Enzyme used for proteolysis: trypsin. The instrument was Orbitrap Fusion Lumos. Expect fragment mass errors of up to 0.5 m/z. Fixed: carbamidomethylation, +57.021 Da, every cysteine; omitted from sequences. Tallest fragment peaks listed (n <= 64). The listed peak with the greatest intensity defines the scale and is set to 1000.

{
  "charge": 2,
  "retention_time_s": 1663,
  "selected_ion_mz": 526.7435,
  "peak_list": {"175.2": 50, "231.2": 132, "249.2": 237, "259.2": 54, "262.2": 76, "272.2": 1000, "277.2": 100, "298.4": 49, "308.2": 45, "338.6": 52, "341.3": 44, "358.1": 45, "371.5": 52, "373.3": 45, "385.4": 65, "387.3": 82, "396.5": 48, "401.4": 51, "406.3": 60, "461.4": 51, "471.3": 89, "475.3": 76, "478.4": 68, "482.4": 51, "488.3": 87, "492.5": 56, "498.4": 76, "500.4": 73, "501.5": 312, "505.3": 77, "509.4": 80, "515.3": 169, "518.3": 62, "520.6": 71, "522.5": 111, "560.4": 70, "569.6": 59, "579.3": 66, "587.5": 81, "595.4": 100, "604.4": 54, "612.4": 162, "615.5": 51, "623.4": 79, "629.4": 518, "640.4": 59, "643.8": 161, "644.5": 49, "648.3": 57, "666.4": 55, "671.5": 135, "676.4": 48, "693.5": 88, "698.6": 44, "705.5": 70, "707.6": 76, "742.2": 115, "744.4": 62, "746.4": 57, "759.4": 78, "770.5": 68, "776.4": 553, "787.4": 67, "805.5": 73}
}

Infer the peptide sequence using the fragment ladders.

The neutral mass calculated from the precursor m/z 526.7435 and charge 2+ is 1051.472 Da.

y series, reading in from the C-terminus, initial value water plus a proton (19.018):
y1 175.2: +156.2 = R
y2 272.2: +97.0 = P
y3 387.3: +115.1 = D
y4 515.3: +128.0 = K/Q
y5 629.4: +114.1 = N
y6 776.4: +147.0 = F
MH+ minus the last y ion: 276.1 = a gap (could be E + F, or E + M(+15.99), or L/I + Y, in either order)

b series read N-terminus first; origin at a proton (1.007):
b2 277.2: +276.2 = a gap (could be E + F, or E + M(+15.99), or L/I + Y, in either order)
b ion 666.4: +389.2 = an unresolved gap
Spacing between the final b ion and MH+ minus water: 368.1 = an unresolved gap

Result: <276.2>FN(K/Q)DPR, incomplete where a mass is shown.

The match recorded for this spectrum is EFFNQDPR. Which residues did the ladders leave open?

The gap of 276.2 is EF, calculated 276.111.
Its calculated mass is 1051.472 Da, and the precursor gives 1051.472.

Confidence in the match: 0.99
Peaks accounted for: {"175.2": "y1", "249.2": "a2", "259.2": "b2-H2O", "272.2": "y2", "277.2": "b2", "387.3": "y3", "406.3": "b3-H2O", "515.3": "y4", "612.4": "y5-NH3", "629.4": "y5", "648.3": "b5-H2O", "666.4": "b5", "759.4": "y6-NH3", "776.4": "y6"}